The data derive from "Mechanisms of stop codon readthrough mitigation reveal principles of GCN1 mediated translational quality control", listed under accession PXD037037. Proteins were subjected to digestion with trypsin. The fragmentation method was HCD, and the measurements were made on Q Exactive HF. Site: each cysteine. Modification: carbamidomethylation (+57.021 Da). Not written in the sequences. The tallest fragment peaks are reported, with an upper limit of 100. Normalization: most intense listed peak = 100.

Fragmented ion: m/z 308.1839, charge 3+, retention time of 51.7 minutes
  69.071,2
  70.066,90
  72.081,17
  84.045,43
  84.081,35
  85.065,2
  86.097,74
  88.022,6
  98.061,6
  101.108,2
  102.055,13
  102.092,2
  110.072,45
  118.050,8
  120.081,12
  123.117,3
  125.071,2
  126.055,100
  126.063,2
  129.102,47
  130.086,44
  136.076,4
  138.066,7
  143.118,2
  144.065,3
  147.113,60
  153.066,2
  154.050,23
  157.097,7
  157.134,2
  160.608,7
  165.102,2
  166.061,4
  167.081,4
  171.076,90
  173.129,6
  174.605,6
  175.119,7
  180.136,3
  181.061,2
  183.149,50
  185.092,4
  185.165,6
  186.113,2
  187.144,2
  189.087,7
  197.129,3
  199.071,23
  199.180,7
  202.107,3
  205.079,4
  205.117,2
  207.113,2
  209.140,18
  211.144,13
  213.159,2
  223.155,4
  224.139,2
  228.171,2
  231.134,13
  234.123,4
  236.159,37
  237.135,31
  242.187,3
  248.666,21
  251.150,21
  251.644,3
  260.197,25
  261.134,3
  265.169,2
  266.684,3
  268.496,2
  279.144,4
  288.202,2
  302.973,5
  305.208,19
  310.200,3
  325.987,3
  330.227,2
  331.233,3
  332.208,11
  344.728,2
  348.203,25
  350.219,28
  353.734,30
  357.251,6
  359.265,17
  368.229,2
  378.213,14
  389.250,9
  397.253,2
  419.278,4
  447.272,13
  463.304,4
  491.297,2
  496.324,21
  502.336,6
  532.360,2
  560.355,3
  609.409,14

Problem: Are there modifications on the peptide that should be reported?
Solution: No.

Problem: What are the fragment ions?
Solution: P immonium (70.066), V immonium (72.081), E-H2O immonium (84.045), K-NH3 immonium (84.081), L/I immonium (86.097), K immonium (101.108), a1 (102.055), H immonium (110.072), y1-H2O (129.102), y1-NH3 (130.086), y1 (147.113), y3(2+) (180.136), a2 (189.087), b2-H2O (199.071), y6(3+) (236.159), y2-H2O (242.187), y4(2+) (248.666), y2 (260.197), y7(3+) (265.169), y5(2+) (305.208), PLH internal (348.203), LHV internal (350.219), y6(2+) (353.734), y3 (359.265), y7(2+) (397.253), PLHV internal (447.272), LHVL internal (463.304), y4 (496.324), PLHVL internal (560.355), y5 (609.409)

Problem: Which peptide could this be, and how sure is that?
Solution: ESPLHVLK [secure, 99%]